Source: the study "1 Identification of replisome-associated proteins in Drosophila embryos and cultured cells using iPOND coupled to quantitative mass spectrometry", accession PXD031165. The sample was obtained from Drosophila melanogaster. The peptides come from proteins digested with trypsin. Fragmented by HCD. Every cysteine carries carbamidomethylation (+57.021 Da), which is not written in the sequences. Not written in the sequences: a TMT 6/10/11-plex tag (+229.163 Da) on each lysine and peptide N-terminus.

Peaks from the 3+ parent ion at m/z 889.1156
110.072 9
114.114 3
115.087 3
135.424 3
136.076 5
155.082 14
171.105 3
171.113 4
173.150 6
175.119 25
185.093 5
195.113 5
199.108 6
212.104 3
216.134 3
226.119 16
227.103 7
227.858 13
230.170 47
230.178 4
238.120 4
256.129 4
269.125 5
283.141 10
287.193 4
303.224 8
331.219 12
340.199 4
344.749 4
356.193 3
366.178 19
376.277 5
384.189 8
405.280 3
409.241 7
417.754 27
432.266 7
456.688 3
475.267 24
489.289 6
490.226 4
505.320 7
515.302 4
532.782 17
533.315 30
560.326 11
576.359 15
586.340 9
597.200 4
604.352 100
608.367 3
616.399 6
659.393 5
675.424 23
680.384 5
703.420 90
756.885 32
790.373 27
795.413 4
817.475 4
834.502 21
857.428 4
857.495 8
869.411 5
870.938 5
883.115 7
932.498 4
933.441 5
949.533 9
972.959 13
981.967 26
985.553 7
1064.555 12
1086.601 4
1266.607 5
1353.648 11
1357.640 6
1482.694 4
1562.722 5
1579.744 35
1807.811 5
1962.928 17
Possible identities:
1. TTTAVPGAGTPESSDDDNSTKR, very strong, 99%
Modified residues: only the fixed ones
Precursor error: +0.2 ppm
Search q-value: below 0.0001
Observed mass: 2664.325 Da
Residues whose order the peaks leave open: S14-D15, N18-K21
Ion assignments: 175.119 [y1 +R]; 834.502 [y5]; 417.754 [y5^2]; 949.533 [y6 +D]; 475.267 [y6^2]; 1064.555 [y7 +D]; 532.782 [y7^2]; 1266.607 [y9 +SD]; 1353.648 [y10 +S]; 1482.694 [y11 +E]; 1579.744 [y12 +P]; 790.373 [y12^2]; 869.411 [y14^2 +GT]; 933.441 [y16^2 +GA]; 1962.928 [y17 +P]; 981.967 [y17^2]; 331.219 [b1 +T]; 432.266 [b2 +T]; 533.315 [b3 +T]; 604.352 [b4 +A]; 703.420 [b5 +V]; 857.495 [b7 +PG]; 985.553 [b9 +AG]; 1086.601 [b10 +T]; 616.399 [y3-NH3]; 817.475 [y5-NH3]; 409.241 [y5-NH3^2]; 932.498 [y6-NH3]; 1562.722 [y12-NH3]; 972.959 [y17-H2O^2]; 515.302 [b3-H2O]; 586.340 [b4-H2O]; 303.224 [a1]; 505.320 [a3]; 576.359 [a4]; 675.424 [a5]; 883.115 [prec-H2O^3]; 155.082 [int. PG]; 171.113 [int. AV]; 199.108 [int. TP]; 226.119 [int. PGA]; 227.103 [int. PE]; 238.120 [int. GTP-H2O]; 256.129 [int. GTP]; 283.141 [int. PGAG]; 384.189 [int. PGAGT]; 230.170 [whole tag]